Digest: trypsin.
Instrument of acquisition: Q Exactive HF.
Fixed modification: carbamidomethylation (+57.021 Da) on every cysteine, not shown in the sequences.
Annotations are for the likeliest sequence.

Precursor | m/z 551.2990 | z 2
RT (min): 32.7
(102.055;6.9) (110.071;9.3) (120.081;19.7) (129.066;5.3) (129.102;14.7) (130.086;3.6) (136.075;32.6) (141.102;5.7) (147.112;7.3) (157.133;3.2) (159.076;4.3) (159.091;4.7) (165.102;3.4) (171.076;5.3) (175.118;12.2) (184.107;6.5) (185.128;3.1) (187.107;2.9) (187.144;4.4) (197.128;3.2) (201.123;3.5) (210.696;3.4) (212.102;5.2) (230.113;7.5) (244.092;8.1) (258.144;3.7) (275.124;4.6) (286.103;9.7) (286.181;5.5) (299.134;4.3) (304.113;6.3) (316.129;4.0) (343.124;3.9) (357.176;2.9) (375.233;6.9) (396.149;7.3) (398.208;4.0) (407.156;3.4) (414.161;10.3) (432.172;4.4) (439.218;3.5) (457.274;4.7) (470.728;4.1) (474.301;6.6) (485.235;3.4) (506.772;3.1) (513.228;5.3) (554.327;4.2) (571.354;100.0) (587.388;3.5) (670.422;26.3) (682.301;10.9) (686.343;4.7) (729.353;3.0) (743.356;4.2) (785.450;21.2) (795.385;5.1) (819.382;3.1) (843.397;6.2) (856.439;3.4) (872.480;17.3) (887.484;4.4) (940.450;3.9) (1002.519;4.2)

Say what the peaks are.
b2 (129.066), int(GT) (159.076), y1 (175.118), int(VS) (187.107), int(VP) (197.128), int(SL) (201.123), b3-18 (212.102), b3 (230.113), int(TSD-18) (286.103), y5(2+) (286.181), b4-18 (299.134), int(TSD) (304.113), y3 (375.233), b5-18 (414.161), b5 (432.172), y4-17 (457.274), y4 (474.301), y10-18(2+) (506.772), b6-18 (513.228), y5-17 (554.327), y5 (571.354), y6 (670.422), y7 (785.450), y8 (872.480)

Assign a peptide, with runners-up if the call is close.
AGTSDVPVSLR, probability 0.99
Apparently also in the isolation window: IKENEELINEYEK, charge 3, m/z 550.95; its peaks: y1 (147.112), y3 (439.218), y5 (682.301), b6 (743.356), y6 (795.385), b7 (856.439)